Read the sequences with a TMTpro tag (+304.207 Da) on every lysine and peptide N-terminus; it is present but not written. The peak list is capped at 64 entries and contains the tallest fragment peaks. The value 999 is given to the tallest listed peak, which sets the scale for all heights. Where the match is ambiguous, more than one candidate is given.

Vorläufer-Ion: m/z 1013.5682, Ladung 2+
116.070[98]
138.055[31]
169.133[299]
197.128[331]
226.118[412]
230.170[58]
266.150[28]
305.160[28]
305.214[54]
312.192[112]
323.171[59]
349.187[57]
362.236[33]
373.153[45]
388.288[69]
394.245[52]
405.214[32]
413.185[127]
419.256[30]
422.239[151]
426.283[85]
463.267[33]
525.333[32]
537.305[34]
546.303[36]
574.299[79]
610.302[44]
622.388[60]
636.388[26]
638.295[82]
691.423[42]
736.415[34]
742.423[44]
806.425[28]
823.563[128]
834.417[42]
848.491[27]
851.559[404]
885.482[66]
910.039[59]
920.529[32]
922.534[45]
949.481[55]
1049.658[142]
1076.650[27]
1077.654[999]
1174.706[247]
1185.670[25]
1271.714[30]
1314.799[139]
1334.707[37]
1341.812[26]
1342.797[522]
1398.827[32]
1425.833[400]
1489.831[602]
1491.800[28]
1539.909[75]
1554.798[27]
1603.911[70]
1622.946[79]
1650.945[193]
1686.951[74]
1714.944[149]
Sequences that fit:
1. GGKPEPPAM(+15.99)PQPVP: 99%
Theoretical neutral mass: 2025.1214 Da
Share of listed intensity explained: 77%
Bond coverage: 10 of 13
Protein match: Small ribosomal subunit protein uS3 (Rps3, P62908)
Precursor neutral mass: 2025.122 Da
Residues the ladder does not order: P4-E5, P10-Q11, P12-V13
Assigned peaks:
116.070	y1
312.192	y3
537.305	y5
949.481	y9
362.236	b1
419.256	b2
851.559	b3
1077.654	b5
1174.706	b6
636.388	b7 2+
1342.797	b8
1489.831	b9
1714.944	b11
197.128	y2-H2O
422.239	y4-H2O
885.482	y9-CH4SO
1425.833	b9-CH4SO
736.415	b9-H2O 2+
1650.945	b11-CH4SO
823.563	a3
1049.658	a5
1314.799	a8
1686.951	a11
226.118	int PQ
266.150	int PPA
323.171	int PQP
373.153	int M(+15.99)PQ
413.185	int PPAM(+15.99)
638.295	int PPAM(+15.99)PQ
305.214	whole tag

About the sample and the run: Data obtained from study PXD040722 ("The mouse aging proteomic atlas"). organism=Mus musculus. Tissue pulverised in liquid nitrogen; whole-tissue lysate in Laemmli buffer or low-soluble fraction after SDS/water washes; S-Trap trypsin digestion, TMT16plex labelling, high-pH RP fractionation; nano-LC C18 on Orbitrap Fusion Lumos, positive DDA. Sample conditions: strain: C57BL/6J; genotype: wild type; mixed in run: ages 6, 15, 24 and 30 months. Enzyme used for proteolysis: trypsin. MS used: Orbitrap Fusion Lumos.